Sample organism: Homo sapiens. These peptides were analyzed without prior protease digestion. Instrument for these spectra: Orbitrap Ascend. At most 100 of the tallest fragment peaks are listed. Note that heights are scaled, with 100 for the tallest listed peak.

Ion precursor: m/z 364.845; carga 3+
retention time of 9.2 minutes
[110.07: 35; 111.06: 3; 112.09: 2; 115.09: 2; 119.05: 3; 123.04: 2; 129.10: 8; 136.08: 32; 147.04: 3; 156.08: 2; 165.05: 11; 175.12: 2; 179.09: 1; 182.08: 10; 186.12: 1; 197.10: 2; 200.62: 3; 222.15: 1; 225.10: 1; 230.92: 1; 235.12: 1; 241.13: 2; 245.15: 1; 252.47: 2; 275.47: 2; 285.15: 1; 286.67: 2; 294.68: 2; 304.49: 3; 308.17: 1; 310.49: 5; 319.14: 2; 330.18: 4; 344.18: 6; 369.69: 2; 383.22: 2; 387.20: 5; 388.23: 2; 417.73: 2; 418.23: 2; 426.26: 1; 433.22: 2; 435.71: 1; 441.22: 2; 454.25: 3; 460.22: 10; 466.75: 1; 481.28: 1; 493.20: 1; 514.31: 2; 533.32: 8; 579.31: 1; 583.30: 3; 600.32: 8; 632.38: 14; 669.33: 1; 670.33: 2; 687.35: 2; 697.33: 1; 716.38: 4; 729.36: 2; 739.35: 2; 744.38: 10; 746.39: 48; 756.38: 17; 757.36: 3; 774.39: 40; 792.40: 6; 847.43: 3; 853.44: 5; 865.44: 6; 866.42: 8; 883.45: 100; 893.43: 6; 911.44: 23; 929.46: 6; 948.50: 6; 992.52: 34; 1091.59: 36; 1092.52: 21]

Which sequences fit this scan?
- RSRAESSHY (confidence 99%)

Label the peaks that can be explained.
182.08,y1
319.14,y2
493.20,y4
200.62,b3^2+
600.32,b5
344.18,b6^2+
774.39,b7
911.44,b8
383.22,b3-NH3
454.25,b4-NH3
583.30,b5-NH3
670.33,b6-NH3
756.38,b7-H2O
757.36,b7-NH3
893.43,b8-H2O
746.39,a7
883.45,a8
1092.52,prec
110.07,immonium H
112.09,immonium R-NH3
136.08,immonium Y